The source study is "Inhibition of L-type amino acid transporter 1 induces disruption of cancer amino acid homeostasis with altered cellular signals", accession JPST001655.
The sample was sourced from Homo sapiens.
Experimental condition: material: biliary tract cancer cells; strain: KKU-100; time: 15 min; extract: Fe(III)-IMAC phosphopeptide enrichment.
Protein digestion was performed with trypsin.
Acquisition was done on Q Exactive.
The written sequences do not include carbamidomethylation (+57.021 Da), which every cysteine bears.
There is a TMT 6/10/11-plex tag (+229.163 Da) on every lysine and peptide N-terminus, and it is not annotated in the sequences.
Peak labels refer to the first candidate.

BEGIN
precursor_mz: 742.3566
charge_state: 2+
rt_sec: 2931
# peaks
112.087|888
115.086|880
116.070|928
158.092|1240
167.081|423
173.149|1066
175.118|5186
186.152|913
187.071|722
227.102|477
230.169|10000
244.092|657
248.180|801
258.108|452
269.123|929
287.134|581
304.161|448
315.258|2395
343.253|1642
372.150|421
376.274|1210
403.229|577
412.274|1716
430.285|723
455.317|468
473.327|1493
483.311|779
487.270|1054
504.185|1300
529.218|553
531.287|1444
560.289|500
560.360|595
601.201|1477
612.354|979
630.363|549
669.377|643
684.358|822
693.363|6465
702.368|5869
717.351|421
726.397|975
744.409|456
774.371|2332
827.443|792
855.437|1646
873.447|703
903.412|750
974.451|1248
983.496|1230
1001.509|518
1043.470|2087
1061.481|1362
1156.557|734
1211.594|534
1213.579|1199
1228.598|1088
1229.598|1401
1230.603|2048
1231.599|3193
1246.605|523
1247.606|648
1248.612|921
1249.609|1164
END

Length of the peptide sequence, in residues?
It has 11 residues.

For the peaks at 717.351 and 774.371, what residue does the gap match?
Peak-to-peak difference 57.020; matches glycine (G), residue mass 57.021.

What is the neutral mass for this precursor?
1482.699 Da, where the mass equals 2 times (m/z − 1.00728).

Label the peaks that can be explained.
{"175.118": "y1 +R", "304.161": "y2 +E", "403.229": "y3 +V", "531.287": "y4 +Q", "717.351": "y6 +GE", "774.371": "y7 +G", "903.412": "y8 +E", "974.451": "y9 +A", "343.253": "b1 +I", "158.092": "y1-NH3", "287.134": "y2-NH3", "1043.470": "y10-H3PO4", "412.274": "b2-H3PO4", "483.311": "b3-H3PO4", "612.354": "b4-H3PO4", "669.377": "b5-H3PO4", "726.397": "b6-H3PO4", "855.437": "b7-H3PO4", "983.496": "b8-H3PO4", "315.258": "a1", "693.363": "precursor-H3PO4++", "187.071": "internal EG", "244.092": "internal EGG", "258.108": "internal EQ", "372.150": "internal GGEQ", "112.087": "Imm-R-NH3", "230.169": "whole tag"}

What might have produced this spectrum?
IS[+79.9663]AEGGEQVER
How sure: 99%

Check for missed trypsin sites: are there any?
No missed cleavages.

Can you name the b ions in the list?
b1.